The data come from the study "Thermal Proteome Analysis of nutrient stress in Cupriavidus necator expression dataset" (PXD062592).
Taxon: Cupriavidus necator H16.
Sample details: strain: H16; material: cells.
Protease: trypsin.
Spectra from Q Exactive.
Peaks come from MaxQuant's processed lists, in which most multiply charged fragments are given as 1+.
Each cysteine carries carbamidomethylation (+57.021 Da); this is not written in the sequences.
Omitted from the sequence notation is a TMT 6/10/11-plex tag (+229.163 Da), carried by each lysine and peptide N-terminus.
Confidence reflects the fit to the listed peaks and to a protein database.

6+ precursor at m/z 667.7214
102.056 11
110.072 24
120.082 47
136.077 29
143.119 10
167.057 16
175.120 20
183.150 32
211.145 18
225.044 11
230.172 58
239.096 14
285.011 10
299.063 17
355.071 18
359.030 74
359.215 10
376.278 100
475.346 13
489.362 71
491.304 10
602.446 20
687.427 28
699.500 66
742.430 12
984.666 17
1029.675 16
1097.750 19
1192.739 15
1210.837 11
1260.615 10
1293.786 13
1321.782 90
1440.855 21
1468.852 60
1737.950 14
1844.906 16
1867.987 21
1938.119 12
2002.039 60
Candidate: no reliable match